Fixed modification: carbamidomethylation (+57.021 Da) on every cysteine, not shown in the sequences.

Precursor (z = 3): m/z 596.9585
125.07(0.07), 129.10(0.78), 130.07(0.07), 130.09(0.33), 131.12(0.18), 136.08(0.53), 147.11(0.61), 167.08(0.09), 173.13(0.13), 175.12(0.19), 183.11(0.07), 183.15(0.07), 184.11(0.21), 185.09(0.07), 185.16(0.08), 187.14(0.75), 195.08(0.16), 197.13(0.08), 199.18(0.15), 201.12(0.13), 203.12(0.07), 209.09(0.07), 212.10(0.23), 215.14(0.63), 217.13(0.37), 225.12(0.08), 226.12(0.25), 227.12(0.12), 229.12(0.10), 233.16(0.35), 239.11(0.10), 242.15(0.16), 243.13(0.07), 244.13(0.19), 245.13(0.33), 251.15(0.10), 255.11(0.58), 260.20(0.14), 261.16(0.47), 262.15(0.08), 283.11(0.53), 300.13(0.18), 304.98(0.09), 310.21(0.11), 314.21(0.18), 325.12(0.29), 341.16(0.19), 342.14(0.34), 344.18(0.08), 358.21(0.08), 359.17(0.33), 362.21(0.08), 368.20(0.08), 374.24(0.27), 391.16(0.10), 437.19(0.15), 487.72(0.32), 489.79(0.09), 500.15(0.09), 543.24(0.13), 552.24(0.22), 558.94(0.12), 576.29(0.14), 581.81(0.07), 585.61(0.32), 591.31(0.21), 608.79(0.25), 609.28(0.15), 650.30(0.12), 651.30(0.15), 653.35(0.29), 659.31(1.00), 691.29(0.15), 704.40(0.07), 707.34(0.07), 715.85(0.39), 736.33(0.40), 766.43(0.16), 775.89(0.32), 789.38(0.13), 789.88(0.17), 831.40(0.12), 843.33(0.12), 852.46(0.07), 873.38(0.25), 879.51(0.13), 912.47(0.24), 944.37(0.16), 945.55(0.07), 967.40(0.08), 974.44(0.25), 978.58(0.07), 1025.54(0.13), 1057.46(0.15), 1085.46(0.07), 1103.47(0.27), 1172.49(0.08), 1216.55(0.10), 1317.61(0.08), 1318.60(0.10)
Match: NPFITIETHCSDINK
P(correct): 99%
Also possible: -
Calculated mass: 1787.8512 Da | Matched intensity: 45% | Bonds covered: 13 of 14 | Precursor neutral mass: 1787.854 Da | Residues whose order the peaks leave open: S11-D12
Identified fragments: 129.10 y1-H2O | 130.09 y1-NH3 | 147.11 y1 | 184.11 a2 | 195.08 b2-NH3 | 212.10 b2 | 244.13 y2-NH3 | 261.16 y2 | 341.16 b3-H2O | 342.14 b3-NH3 | 358.21 internal PFI | 359.17 b3 | 362.21 internal FIT | 374.24 y3 | 437.19 y7²⁺ | 487.72 y8²⁺ | 500.15 internal HCSD | 543.24 y9-H2O²⁺ | 552.24 y9²⁺ | 558.94 y14³⁺ | 576.29 y5 | 608.79 y10²⁺ | 650.30 y11-H2O²⁺ | 659.31 y11²⁺ | 707.34 y12-NH3²⁺ | 715.85 y12²⁺ | 736.33 y6 | 789.38 y13²⁺ | 789.88 y13²⁺ isotope | 873.38 y7 | 974.44 y8 | 1085.46 y9-H2O | 1103.47 y9 | 1216.55 y10 | 1317.61 y11 | 1318.60 y11 isotope

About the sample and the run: Proteins were digested with trypsin. Instrument used: Q Exactive HF-X. Fragmentation used: HCD.